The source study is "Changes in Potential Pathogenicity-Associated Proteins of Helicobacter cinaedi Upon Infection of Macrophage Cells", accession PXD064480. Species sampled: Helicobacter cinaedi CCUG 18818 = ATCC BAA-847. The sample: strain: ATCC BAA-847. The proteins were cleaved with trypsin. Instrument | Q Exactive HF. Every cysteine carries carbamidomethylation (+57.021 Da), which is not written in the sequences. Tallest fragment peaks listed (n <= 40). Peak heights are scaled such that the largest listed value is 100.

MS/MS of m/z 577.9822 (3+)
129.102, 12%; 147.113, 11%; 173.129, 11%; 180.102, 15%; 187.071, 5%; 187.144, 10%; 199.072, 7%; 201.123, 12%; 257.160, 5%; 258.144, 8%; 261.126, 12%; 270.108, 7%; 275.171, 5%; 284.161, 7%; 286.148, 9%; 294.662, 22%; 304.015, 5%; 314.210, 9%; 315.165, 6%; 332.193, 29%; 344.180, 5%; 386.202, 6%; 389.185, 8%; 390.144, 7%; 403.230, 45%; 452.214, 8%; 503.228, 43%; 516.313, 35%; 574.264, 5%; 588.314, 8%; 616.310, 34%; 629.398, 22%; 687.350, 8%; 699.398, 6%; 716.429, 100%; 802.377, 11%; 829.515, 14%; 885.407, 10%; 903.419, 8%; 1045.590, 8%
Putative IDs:
1) IM[Oxidation]QNIADTISLIAGQK - confident
Mods: oxidation on M2; Calculated mass: 1730.9237 Da; Intensity explained: 83%; Cleavages seen: 14 of 15; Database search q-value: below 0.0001; Organism: Helicobacter cinaedi; Residues the ladder does not order: I1-M2
What each peak is:
129.102, 12% y1-H2O; 147.113, 11% y1; 173.129, 11% int. IS-CO; 180.102, 15% unassigned; 187.071, 5% int. AD; 187.144, 10% unassigned; 199.072, 7% unassigned; 201.123, 12% int. IS; 257.160, 5% y2-H2O; 258.144, 8% y2-NH3; 261.126, 12% b2; 270.108, 7% unassigned; 275.171, 5% y2; 284.161, 7% unassigned; 286.148, 9% unassigned; 294.662, 22% unassigned; 304.015, 5% unassigned; 314.210, 9% int. ISL; 315.165, 6% y3-NH3; 332.193, 29% y3; 344.180, 5% unassigned; 386.202, 6% y4-NH3; 389.185, 8% b3; 390.144, 7% int. M[Oxidation]QN; 403.230, 45% y4; 452.214, 8% unassigned; 503.228, 43% b4; 516.313, 35% y5; 574.264, 5% unassigned; 588.314, 8% a5; 616.310, 34% b5; 629.398, 22% y6; 687.350, 8% b6; 699.398, 6% y7-NH3; 716.429, 100% y7; 802.377, 11% b7; 829.515, 14% y8; 885.407, 10% b8-H2O; 903.419, 8% b8; 1045.590, 8% y10